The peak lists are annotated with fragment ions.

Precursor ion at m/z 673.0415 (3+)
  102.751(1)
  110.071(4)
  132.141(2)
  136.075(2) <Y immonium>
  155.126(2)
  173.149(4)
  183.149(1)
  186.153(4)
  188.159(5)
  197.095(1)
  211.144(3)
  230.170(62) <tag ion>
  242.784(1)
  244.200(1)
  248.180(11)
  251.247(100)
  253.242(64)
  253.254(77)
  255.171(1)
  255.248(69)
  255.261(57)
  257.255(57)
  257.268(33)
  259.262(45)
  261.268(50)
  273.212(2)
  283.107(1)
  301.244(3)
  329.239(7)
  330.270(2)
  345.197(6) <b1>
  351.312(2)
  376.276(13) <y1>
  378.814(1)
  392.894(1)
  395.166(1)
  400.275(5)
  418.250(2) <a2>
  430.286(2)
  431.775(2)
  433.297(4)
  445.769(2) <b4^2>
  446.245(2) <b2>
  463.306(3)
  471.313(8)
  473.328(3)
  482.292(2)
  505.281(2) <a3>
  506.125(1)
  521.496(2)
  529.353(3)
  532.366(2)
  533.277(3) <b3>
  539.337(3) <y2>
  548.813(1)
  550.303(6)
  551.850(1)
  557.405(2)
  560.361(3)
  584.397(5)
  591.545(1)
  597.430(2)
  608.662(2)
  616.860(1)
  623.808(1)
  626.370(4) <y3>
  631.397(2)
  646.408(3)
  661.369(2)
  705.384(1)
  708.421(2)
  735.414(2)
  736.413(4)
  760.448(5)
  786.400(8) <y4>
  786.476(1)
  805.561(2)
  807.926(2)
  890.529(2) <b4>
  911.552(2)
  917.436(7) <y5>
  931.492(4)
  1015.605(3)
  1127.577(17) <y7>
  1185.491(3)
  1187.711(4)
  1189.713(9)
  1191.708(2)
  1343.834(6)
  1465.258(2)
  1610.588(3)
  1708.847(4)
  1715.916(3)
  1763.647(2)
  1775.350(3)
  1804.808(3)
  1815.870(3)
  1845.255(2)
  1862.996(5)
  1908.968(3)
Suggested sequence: (+229.16)-DTSK(+229.16)PIMC(+57.02)SYK(+229.16), highly likely, 90%
Chemical formula: C80[13C]12H152N17[15N]3O25S2 | Precursor error: +1.7 ppm | Backbone bonds with an ion: 9 of 10 | Protein: Cytoplasmic phosphatidylinositol transfer protein 1 (MGAL_10B081384, A0A8B6BHL6) | Protein positions: 176-186 | Organism: Mytilus galloprovincialis | Neutral mass: 2016.103 Da | Stretches of unproven order: P5-I6

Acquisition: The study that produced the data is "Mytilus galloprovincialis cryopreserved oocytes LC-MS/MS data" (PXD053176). Origin (species): Mytilus galloprovincialis. The sample: material: oocytes; multiplexed conditions: seawater control, DMSO 1.5 M, ethylene glycol 1.5 M, each cryoprotectant with flash freezing or monitored slow freezing; fraction: 6. The protease used was trypsin. Acquired on LTQ Orbitrap Elite.